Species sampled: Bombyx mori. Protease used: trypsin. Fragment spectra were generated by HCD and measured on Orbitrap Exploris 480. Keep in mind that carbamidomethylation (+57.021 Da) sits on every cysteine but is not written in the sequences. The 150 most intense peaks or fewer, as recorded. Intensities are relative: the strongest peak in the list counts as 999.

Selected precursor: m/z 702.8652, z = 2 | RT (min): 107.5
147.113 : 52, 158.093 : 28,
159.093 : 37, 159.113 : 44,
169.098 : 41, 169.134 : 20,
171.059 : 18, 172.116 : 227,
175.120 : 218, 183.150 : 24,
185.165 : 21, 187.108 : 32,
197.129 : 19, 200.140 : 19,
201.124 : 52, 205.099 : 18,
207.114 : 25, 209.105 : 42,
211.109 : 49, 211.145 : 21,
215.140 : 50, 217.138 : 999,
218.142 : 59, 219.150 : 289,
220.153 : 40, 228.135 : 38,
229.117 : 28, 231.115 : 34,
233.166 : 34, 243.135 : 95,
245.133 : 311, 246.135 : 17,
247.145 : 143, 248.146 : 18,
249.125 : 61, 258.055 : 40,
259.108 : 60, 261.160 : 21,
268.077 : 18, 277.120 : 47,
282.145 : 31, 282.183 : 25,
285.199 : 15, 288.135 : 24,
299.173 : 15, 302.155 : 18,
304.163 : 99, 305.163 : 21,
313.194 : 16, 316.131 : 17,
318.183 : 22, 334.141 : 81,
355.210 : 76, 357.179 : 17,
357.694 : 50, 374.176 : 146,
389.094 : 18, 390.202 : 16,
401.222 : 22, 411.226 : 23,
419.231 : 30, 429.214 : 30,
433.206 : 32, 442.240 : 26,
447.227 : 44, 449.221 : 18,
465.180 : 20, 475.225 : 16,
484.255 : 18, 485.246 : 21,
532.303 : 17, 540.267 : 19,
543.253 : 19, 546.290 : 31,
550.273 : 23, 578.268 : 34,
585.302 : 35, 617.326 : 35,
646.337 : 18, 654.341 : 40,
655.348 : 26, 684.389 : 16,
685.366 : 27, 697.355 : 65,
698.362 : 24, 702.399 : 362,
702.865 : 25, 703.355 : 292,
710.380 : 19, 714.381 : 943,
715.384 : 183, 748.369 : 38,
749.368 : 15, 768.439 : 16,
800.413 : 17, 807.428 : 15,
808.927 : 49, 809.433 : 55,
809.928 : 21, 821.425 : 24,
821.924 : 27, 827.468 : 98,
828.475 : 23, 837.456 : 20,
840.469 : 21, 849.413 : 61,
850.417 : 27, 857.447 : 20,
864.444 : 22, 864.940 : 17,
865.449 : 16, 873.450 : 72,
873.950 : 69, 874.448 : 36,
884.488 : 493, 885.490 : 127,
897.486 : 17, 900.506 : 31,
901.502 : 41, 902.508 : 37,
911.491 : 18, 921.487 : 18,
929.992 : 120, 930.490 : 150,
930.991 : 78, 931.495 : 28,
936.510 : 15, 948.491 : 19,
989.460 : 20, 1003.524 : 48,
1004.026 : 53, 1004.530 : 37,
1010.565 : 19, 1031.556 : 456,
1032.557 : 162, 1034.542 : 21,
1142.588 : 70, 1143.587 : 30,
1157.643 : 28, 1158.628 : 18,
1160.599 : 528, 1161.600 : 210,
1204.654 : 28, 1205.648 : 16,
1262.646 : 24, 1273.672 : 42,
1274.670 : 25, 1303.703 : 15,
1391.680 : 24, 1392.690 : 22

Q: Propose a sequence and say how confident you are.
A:
1. MIEFGLPALEER (very strong)

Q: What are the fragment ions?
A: a_2+ = 217.138, y_6+ = 714.381, y_10+ = 1160.599, y_8+ = 884.488, y_9+ = 1031.556, b_2+ = 245.133, y_1+ = 175.120, y_10+ iso1 = 1161.600, y_6+ iso1 = 715.384, y_9+ iso1 = 1032.557, b_3+ = 374.176, y_8+ iso1 = 885.490, y_2+ = 304.163, y_7+ = 827.468, internal IE = 243.135, internal EFG = 334.141, y_10-H2O+ = 1142.588, y_6-NH3+ = 697.355, internal EF-CO = 249.125, internal EF-H2O = 259.108, a_2+ iso1 = 218.142, y_6++ = 357.694, internal IE-CO = 215.140, internal EF = 277.120, internal IEFG = 447.227, y_11+ = 1273.672, internal PA = 169.098, y_5+ = 617.326, b_5+ = 578.268, y_3+ = 433.206, y_4+ = 546.290, y_10-H2O+ iso1 = 1143.587, y_1-NH3+ = 158.093, internal LPA = 282.183, precursor++ = 702.865, y_11+ iso1 = 1274.670, internal LP-CO = 183.150, y_6-NH3+ iso1 = 698.362, internal PALE = 411.226, a_5+ = 550.273, y_7+ iso1 = 828.475, internal FGL = 318.183, y_2+ iso1 = 305.163, internal LP = 211.145, internal PALEE = 540.267, internal FG = 205.099, b_2+ iso1 = 246.135, internal EFG-H2O = 316.131, internal IEF = 390.202
Further peaks fit a co-eluting peptide: VFLENVIRDAVTYTEHAK (3+), giving y_1+ = 147.113, b_2+ = 247.145, y_3+ = 355.210, y_4+ = 484.255, y_5+ = 585.302, y_6+ = 748.369, y_7+ = 849.413, b_10+ = 1157.643